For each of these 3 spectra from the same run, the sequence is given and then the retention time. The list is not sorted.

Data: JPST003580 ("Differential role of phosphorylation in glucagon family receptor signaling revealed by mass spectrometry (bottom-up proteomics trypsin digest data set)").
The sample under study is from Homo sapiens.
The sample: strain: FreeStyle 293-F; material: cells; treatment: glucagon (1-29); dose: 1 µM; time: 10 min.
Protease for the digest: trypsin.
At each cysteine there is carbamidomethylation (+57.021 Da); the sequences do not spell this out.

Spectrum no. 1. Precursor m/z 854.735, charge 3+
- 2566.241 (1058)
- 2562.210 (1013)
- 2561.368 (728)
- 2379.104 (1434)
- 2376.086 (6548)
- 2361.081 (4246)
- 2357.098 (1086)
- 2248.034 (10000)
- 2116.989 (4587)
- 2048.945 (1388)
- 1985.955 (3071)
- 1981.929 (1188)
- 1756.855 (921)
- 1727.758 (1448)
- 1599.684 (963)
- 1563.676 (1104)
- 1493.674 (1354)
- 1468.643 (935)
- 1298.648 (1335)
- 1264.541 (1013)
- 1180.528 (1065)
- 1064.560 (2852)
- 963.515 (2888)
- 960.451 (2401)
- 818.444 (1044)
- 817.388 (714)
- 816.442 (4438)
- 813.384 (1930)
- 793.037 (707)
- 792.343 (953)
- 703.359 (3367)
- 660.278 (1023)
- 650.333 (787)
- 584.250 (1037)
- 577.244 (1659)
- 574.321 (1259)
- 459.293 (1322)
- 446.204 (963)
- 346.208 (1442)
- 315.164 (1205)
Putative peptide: SVQMMTQSHSFSFTFLEDLQAK
Confidence: almost certain
Peak identities: {"y19": 2248.03, "y20": 2376.09, "y18": 2116.99, "y7": 816.44, "y6": 703.36, "y17": 1985.96, "y8": 963.52, "y9": 1064.56, "b5": 577.24, "y3": 346.21, "y11": 1298.65, "y4": 459.29, "y5": 574.32, "b3": 315.16, "b6-H2O": 660.28, "b11": 1264.54, "b4": 446.20, "b14": 1599.68, "y15": 1756.86}
Elution time: 66.4 minutes

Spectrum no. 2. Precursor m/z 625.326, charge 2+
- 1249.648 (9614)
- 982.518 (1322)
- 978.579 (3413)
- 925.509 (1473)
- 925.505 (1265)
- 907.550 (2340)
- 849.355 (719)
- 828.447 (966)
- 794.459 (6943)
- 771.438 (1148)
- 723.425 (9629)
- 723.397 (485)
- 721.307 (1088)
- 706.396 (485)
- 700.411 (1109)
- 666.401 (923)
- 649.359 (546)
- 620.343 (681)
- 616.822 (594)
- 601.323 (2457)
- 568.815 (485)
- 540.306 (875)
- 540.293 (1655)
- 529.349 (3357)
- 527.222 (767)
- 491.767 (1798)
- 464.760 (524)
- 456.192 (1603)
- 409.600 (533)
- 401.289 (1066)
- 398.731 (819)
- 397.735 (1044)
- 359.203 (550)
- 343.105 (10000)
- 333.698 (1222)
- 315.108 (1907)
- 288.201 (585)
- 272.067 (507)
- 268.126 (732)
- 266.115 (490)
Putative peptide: [Acetyl]-AGPGPGAVLESPR
Confidence: almost certain
Peak identities: {"precursor": 1249.65, "y5": 601.32, "y10²⁺": 491.77, "y11²⁺": 540.29, "y9": 925.51, "y10": 982.52, "y7": 771.44, "y6": 700.41, "y8": 828.45, "b3": 268.13, "precursor-NH3²⁺": 616.82, "y3": 359.20, "y12²⁺": 568.82}
Elution time: 42.9 minutes

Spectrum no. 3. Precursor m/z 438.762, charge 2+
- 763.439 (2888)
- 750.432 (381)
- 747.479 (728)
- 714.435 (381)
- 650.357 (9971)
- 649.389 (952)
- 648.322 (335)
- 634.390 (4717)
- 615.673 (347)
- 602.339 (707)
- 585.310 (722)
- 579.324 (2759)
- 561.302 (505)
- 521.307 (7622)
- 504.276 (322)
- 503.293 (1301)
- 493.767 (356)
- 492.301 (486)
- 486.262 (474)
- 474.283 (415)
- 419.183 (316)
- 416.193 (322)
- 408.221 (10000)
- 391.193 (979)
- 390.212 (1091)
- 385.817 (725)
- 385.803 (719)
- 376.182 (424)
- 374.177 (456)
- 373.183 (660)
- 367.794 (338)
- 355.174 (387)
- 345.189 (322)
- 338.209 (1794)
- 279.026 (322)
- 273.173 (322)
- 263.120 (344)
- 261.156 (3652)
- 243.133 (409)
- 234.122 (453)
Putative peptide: ELLIFNK
Confidence: highly likely
Peak identities: {"y3": 408.22, "y4": 521.31, "y5": 634.39, "y2": 261.16, "b3-H2O": 338.21, "y4-H2O": 503.29, "y3-H2O": 390.21, "y3-NH3": 391.19, "y6": 747.48, "b2": 243.13, "y4-NH3": 504.28}
Elution time: 47.5 minutes